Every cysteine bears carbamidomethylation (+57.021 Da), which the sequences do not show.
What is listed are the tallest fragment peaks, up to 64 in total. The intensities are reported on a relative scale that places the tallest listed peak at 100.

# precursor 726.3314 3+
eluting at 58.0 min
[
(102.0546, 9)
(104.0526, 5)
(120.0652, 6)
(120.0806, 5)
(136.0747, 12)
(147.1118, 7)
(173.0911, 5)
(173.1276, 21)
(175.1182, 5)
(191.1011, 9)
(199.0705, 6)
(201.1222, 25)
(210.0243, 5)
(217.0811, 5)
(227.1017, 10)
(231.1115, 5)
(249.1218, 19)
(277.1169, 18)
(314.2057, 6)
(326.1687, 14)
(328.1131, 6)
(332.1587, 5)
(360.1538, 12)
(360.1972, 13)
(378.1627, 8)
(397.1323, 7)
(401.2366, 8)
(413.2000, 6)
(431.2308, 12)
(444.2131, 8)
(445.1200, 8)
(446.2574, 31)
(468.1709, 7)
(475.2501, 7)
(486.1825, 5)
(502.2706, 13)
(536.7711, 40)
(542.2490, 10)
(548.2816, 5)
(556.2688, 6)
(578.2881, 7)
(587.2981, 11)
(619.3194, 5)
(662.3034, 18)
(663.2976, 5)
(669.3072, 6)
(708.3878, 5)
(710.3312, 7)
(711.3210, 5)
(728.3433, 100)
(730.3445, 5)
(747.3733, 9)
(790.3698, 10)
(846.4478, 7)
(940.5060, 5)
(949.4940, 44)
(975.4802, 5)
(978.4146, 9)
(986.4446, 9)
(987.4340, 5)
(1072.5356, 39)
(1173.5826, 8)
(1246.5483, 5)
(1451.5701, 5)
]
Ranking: {"TVLSPVEPSCEGMQCAAGQR": "99%"}
Calculated mass: 2175.9711 Da | Mass error: +0.6 ppm | Intensity explained: 23% | Cleavages seen: 10 of 19 | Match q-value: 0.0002 | Protein: IgGFc-binding protein (FCGBP, Q9Y6R7)
Matched peaks:
102.0546 → immonium E
104.0526 → immonium M
173.1276 → a2
175.1182 → y1
201.1222 → b2
314.2057 → b3
326.1687 → int. PVE
360.1972 → y3
401.2366 → b4
413.2000 → int. SPVE
431.2308 → y4
502.2706 → y5
662.3034 → y6
708.3878 → b7-H2O
978.4146 → y9
1451.5701 → y13
Probable second peptide in the scan: EFTPEVQASWQK (2+, m/z 725.35): y1 147.1118, b2 277.1169, b3 378.1627, y4 548.2816, y5 619.3194, y6 747.3733, y7 846.4478, y8 975.4802, y9 1072.5356, y10 1173.5826

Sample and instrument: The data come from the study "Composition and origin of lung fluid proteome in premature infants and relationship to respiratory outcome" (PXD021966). Taxonomy: Homo sapiens. Enzymatic digestion was performed using trypsin. Spectra were recorded on Q Exactive using HCD fragmentation.